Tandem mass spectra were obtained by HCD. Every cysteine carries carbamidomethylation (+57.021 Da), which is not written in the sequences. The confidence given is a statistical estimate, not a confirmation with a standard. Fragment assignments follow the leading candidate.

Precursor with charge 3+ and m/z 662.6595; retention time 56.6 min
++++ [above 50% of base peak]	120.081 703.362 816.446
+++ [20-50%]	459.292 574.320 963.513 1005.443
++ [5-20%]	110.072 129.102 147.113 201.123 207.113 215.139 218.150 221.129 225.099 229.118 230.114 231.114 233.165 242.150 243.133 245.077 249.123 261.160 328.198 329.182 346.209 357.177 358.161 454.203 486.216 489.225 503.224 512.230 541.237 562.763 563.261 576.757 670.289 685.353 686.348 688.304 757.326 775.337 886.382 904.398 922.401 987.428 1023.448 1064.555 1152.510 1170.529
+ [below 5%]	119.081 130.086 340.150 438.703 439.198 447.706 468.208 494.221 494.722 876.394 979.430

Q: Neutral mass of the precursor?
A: It is 1984.957 Da, since (m/z − 1.00728) × 3 gives that value.

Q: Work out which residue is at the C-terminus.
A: The residue is lysine (K).

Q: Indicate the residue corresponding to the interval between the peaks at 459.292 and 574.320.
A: It works out to 115.028, which fits aspartate (D) (residue mass 115.027).

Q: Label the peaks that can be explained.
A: 147.113 y1 +K; 218.150 y2 +A; 346.209 y3 +Q; 459.292 y4 +L; 574.320 y5 +D; 703.362 y6 +E; 816.446 y7 +L; 963.513 y8 +F; 1064.555 y9 +T; 230.114 b2 +TQ; 454.203 b4 +SH; 541.237 b5 +S; 688.304 b6 +F; 775.337 b7 +S; 922.401 b8 +F; 1023.448 b9 +T; 512.230 b9++; 1170.529 b10 +F; 129.102 y1-H2O; 130.086 y1-NH3; 201.123 y2-NH3; 328.198 y3-H2O; 329.182 y3-NH3; 685.353 y6-H2O; 670.289 b6-H2O; 757.326 b7-H2O; 904.398 b8-H2O; 1005.443 b9-H2O; 503.224 b9-H2O++; 1152.510 b10-H2O; 576.757 b10-H2O++; 876.394 b15-NH3++; 215.139 internal LE-CO; 221.129 internal FT-CO; 225.099 internal SH; 229.118 internal DL; 231.114 internal FT-H2O; 233.165 internal FL-CO; 242.150 internal LQ; 243.133 internal LE; 245.077 internal ED; 249.123 internal FT; 261.160 internal FL; 340.150 internal LED-H2O; 357.177 internal DLQ; 358.161 internal LED; 486.216 internal EDLQ; 110.072 H immonium; 120.081 F immonium

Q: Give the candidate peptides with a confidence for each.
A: TQSHSFSFTFLEDLQAK, high, 99%

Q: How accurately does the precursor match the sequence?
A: The m/z should be 662.6583 in theory, so the error is +1.8 ppm.

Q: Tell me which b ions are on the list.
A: b2, b4, b5, b6, b7, b8, b9 and b10.

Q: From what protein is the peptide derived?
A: Serpin B13 (SERPINB13, Q9UIV8), residues 215 to 231.

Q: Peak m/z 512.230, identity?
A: mz=512.230; ion=b9++; description=the first 9 residues (TQSHSFSFT), charge 2+